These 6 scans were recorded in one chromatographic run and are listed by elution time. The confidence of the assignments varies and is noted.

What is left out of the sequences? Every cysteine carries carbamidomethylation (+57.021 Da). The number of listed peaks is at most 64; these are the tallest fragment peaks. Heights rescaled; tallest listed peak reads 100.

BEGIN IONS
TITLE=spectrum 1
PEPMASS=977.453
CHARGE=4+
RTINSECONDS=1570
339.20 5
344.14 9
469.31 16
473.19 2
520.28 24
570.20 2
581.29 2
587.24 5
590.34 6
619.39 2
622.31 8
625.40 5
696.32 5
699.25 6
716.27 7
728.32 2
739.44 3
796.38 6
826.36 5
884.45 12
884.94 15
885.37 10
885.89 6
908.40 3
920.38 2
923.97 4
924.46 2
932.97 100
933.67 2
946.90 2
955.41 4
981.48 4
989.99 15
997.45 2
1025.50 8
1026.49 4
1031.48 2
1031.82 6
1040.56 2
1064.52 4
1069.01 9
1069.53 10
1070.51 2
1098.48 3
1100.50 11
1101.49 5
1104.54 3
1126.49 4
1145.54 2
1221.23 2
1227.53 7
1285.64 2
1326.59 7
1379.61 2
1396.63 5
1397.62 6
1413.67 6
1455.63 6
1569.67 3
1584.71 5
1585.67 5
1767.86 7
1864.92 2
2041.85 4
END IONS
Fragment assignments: 932.97 y18^2, 469.31 y4, 989.99 y19^2, 884.94 y17^2 13C, 884.45 y17^2, 1100.50 b9, 885.37 b15^2, 1069.01 y21^2, 344.14 b3, 622.31 y18^3, 1025.50 y20^2, 1326.59 b11, 1767.86 y17, 716.27 b6, 1455.63 b12, 1413.67 y13, 699.25 b6-NH3, 587.24 b5, 625.40 y6, 955.41 b17-H2O^2, 2041.85 b18, 981.48 y19-NH3^2, 923.97 y18-H2O^2, 739.44 y7, 1104.54 y22^2, 924.46 y18-NH3^2, 1864.92 y18, 473.19 b4, 570.20 b5-NH3, 728.32 b12^2, 1040.56 y10, 581.29 int. PPSGIE, 920.38 b16-NH3^2
Proposed sequence: DLDENEVERPEEENASANPPSGIEDETAENGVPKPK via the M+1 peak
Certainty: very likely, 90%
Runners-up: -
PTMs: none
Protein's organism: Homo sapiens
Measured neutral mass: 3905.783 Da (M+1 peak)

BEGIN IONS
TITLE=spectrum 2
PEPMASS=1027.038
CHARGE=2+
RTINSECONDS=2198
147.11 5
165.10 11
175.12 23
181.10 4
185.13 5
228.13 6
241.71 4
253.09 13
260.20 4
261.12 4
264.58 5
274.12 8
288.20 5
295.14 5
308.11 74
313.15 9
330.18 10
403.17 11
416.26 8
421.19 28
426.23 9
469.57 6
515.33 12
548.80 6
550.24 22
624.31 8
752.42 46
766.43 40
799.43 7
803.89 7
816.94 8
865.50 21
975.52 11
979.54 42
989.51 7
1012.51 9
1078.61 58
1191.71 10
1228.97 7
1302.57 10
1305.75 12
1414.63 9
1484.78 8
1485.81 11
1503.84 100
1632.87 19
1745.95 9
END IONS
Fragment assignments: 1503.84 y13, 308.11 b2, 1078.61 y9, 752.42 y13^2, 979.54 y8, 766.43 y6, 421.19 b3, 175.12 y1, 550.24 b4, 865.50 y7, 1632.87 y14, 1305.75 y11, 515.33 y4, 1485.81 y13-H2O, 1191.71 y10, 1745.95 y15, 426.23 int. PTNI, 313.15 int. PTN, 416.26 y3, 816.94 y14^2, 274.12 int. CI, 228.13 int. NI, 295.14 int. PTN-H2O
Proposed sequence: FCIEPTNIVNVNHVIQR
Certainty: near certain, 99%
Runners-up: -
PTMs: only the fixed ones
Protein's organism: Homo sapiens
Measured neutral mass: 2052.061 Da

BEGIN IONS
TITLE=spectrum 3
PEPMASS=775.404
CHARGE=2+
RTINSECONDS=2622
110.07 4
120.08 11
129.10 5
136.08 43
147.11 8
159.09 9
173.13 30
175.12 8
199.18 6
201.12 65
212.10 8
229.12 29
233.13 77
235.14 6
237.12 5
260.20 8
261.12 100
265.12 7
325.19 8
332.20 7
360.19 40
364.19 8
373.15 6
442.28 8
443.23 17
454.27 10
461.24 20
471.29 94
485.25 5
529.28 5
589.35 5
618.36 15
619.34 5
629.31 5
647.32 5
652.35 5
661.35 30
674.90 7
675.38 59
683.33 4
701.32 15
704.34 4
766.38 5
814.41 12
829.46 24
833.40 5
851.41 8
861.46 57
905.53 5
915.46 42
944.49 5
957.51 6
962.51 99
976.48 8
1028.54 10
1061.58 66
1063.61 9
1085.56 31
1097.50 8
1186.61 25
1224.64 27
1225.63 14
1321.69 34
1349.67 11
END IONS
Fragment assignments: 261.12 int. PY, 962.51 y8, 471.29 y4, 233.13 int. PY-CO, 1061.58 y9, 201.12 a2, 675.38 y6, 861.46 y7, 136.08 Y immonium, 360.19 int. PYV, 1321.69 y11, 661.35 y11^2, 229.12 b2, 1224.64 y10, 461.24 int. PYVT, 618.36 y5, 120.08 F immonium, 159.09 W immonium, 212.10 int. PN, 364.19 int. YVT, 325.19 int. PNL, 147.11 y1, 260.20 y2, 129.10 y1-H2O, 647.32 int. PYVTW, 652.35 y11-H2O^2, 704.34 int. PYVTWG
Proposed sequence: VEPYVTWGFPNLK
Certainty: near certain, 99%
Runners-up: -
PTMs: none
Protein's organism: Homo sapiens
Measured neutral mass: 1548.793 Da

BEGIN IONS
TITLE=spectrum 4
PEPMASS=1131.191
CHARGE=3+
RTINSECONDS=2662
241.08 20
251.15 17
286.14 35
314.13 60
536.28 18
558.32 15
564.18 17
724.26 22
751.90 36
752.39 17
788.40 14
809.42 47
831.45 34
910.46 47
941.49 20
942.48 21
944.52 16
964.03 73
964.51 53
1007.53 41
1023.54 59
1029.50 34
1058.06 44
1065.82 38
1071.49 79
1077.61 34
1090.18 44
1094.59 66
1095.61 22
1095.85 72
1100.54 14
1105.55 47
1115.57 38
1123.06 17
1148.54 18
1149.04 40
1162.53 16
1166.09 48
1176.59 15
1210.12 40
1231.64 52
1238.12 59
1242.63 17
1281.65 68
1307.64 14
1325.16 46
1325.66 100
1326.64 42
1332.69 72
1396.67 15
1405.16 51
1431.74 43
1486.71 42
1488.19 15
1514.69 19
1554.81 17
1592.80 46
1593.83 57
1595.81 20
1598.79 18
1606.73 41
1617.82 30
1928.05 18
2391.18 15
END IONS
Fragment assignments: 1325.66 y26^2 13C, 964.03 y18^2, 1332.69 y12, 1281.65 y25^2, 1094.59 y10, 1238.12 y24^2, 1023.54 y9, 1231.64 y11, 1405.16 y27^2, 1166.09 y22^2, 809.42 y7, 910.46 y8, 1325.16 y26^2, 1058.06 y20^2, 1431.74 y13, 1486.71 y28^2, 1007.53 y19^2, 1115.57 y21^2, 751.90 y14^2, 286.14 int. TSP, 1617.82 y15, 536.28 y4, 1396.67 y27-NH3^2
Proposed sequence: [Acetyl]-M[Oxidation]ETYCSSGSTDTSPVIDAVTHALTATTPYTR
Certainty: very likely, 90%
Runners-up: -
PTMs: acetylation on the N-terminus and oxidation on M1
Protein's organism: Homo sapiens
Measured neutral mass: 3390.551 Da

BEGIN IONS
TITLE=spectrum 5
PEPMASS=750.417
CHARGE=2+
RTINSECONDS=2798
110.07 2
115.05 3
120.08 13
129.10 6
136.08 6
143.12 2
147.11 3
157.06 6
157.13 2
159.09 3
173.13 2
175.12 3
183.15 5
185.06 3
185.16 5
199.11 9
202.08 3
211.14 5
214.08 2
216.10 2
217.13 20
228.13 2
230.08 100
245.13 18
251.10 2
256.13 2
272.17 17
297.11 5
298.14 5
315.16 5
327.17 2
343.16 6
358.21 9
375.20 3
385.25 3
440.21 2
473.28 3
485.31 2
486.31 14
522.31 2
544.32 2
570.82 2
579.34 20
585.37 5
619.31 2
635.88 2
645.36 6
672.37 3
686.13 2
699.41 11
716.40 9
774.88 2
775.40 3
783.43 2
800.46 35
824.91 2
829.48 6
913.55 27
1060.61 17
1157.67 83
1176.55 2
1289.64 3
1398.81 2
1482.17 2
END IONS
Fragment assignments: 230.08 b2, 1157.67 y10, 800.46 y7, 913.55 y8, 217.13 int. PF-CO, 579.34 y10^2, 245.13 int. PF, 1060.61 y9, 272.17 y2, 486.31 y4, 120.08 F immonium, 699.41 y6, 358.21 int. LPF, 343.16 b3, 211.14 int. LP, 183.15 int. LP-CO, 585.37 y5, 315.16 a3, 175.12 y1, 385.25 y3, 672.37 int. PFLTNV, 202.08 a2, 635.88 y11^2, 783.43 y7-NH3, 570.82 y10-NH3^2, 216.10 int. TN, 522.31 y9-NH3^2, 440.21 b4
Proposed sequence: NN[Deamidated]LPFLTNVTLPR
Certainty: toss-up, 60%
Runners-up: N[Deamidated]NLPFLTNVTLPR (long shot, 35%)
Localization is not certain.
Protein's organism: Homo sapiens
Measured neutral mass: 1498.819 Da

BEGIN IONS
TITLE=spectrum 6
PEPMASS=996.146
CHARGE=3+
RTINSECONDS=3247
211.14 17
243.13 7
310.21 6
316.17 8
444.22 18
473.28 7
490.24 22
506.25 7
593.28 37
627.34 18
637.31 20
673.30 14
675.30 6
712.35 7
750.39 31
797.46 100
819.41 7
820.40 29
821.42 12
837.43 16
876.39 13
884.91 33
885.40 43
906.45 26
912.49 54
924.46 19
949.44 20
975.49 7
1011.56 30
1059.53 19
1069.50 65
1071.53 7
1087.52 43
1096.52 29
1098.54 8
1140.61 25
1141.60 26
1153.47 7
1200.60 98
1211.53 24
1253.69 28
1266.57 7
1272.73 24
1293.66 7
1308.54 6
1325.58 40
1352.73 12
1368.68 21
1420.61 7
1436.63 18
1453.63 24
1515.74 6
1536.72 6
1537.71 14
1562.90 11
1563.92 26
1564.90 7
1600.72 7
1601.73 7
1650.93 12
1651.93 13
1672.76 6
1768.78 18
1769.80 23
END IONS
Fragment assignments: 1200.60 b10-NH3, 1087.52 b9-NH3, 885.40 y15^2 13C, 1325.58 y11, 593.28 y5, 884.91 y15^2, 750.39 b6-NH3, 820.40 y7, 1096.52 y9, 1211.53 y10, 1453.63 y12, 490.24 b4-NH3, 1368.68 b12-NH3, 949.44 y8, 637.31 b5-NH3, 924.46 b8-NH3, 444.22 int. PAFQ, 1436.63 y12-NH3, 1768.78 y15, 211.14 int. LP, 837.43 b7-NH3, 673.30 int. PAFQND, 876.39 y15-NH3^2, 316.17 int. PAF, 1601.73 y13 13C, 506.25 y4, 1600.72 y13, 1515.74 b13-NH3, 1308.54 y11-NH3
Proposed sequence: QQLHFISSYLPAFQNDFENLSTEEK via the M+1 peak
Certainty: toss-up, 55%
Runners-up: Q[Deamidated]QLHFISSYLPAFQNDFENLSTEEK (long shot, 25%); QQ[Deamidated]LHFISSYLPAFQNDFENLSTEEK (long shot, 5%)
Protein's organism: Homo sapiens
Measured neutral mass: 2985.416 Da (M+1 peak)

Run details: The sample is from Homo sapiens. Sample conditions: run type: fraction series; strain: Hep3B; material: cells; health: hepatocellular carcinoma; method: Q Exactive, data-dependent LC-MS/MS; fraction: fraction 15. Fragmented by HCD.